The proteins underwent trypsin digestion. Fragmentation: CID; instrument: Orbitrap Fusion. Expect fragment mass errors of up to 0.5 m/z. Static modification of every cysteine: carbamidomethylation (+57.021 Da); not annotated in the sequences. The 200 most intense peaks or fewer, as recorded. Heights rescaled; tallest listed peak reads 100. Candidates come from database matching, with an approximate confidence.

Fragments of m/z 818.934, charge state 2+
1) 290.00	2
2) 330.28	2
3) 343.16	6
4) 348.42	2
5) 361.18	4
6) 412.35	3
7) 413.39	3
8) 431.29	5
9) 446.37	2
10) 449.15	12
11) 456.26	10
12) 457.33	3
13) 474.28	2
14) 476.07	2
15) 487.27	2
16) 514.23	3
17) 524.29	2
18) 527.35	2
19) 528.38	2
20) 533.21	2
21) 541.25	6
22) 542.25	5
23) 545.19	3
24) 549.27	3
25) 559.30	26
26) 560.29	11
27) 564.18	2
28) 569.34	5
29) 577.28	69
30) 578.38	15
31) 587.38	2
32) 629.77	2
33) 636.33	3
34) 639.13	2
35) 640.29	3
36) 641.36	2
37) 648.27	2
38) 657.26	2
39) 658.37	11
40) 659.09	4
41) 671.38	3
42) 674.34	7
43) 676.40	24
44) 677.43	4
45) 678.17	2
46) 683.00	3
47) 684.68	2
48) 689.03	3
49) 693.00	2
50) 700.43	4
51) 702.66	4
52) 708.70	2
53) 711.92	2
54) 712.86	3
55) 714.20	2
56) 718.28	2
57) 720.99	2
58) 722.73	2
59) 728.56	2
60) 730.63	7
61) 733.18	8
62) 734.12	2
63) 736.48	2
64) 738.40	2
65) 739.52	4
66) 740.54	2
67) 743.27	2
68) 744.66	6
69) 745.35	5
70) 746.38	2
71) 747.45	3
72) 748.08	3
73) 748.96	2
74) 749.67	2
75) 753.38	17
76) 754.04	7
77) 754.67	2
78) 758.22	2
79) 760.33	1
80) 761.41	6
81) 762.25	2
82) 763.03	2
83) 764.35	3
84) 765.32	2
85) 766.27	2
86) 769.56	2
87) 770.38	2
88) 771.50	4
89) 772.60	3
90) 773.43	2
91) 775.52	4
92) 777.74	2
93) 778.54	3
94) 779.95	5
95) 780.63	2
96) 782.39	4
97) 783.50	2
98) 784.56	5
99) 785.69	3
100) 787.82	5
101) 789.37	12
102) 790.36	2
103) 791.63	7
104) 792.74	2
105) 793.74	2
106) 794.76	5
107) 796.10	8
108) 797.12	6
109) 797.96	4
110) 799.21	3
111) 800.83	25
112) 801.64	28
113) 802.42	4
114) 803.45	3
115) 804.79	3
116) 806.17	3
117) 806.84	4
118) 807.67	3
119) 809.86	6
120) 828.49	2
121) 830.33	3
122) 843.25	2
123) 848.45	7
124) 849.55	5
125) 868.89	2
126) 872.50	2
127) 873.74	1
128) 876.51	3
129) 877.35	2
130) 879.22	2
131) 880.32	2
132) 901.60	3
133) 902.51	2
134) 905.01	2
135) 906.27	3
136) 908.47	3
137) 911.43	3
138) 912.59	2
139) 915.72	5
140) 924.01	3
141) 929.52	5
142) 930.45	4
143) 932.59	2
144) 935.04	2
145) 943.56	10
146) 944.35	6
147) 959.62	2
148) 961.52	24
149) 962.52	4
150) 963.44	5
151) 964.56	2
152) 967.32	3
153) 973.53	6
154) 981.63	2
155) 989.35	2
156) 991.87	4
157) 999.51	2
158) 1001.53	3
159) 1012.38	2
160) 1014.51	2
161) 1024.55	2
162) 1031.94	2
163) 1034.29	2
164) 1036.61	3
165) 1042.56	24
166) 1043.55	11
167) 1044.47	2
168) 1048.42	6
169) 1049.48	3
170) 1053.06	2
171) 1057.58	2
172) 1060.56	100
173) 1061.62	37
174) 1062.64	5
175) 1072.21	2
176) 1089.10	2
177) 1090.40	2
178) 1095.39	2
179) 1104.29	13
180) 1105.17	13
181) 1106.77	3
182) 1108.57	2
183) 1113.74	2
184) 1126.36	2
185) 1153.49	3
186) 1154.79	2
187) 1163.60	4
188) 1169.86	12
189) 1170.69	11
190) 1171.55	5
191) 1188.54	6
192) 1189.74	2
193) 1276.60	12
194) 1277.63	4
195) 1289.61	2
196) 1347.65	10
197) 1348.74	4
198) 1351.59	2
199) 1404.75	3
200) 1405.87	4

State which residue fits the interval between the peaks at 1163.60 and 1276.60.
That is a gap of 113.00, so it matches leucine or isoleucine (L/I) (residue mass 113.08).

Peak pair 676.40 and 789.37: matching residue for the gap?
Delta = 112.97; match: leucine or isoleucine (L/I) (residue mass 113.08).

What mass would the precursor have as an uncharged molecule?
The neutral mass is 1635.853 Da, from (m/z − 1.00728) × 2.

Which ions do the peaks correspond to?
{"1060.56": "y_11", "577.28": "b_5", "1061.62": "y_11 iso1", "559.30": "b_5-H2O", "961.52": "b_9", "1042.56": "y_11-H2O", "676.40": "y_7", "578.38": "b_5 iso1", "1276.60": "b_12", "449.15": "b_4", "789.37": "y_8", "658.37": "y_7-H2O", "1043.55": "y_11-H2O iso1", "943.56": "b_9-H2O", "1347.65": "b_13", "456.26": "y_5-H2O", "848.45": "b_8", "674.34": "b_6", "1048.42": "b_10", "1188.54": "y_12", "761.41": "b_7", "343.16": "y_4-H2O", "963.44": "y_10", "431.29": "b_4-H2O", "1163.60": "b_11", "677.43": "y_7 iso1", "1348.74": "b_13 iso1", "361.18": "y_4", "962.52": "b_9 iso1", "1277.63": "b_12 iso1", "1049.48": "b_10 iso1", "549.27": "a_5", "457.33": "y_5-H2O iso1", "1404.75": "b_14", "876.51": "y_9", "1289.61": "y_13", "1189.74": "y_12 iso1", "474.28": "y_5", "762.25": "b_7 iso1", "790.36": "y_8 iso1", "964.56": "y_10 iso1", "877.35": "y_9 iso1"}

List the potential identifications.
FSLTQPSSISDIAGTL (99%)

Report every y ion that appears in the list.
y4, y5, y7, y8, y9, y10, y11, y12 and y13.

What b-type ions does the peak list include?
b4, b5, b6, b7, b8, b9, b10, b11, b12, b13 and b14.

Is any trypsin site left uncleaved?
No missed sites.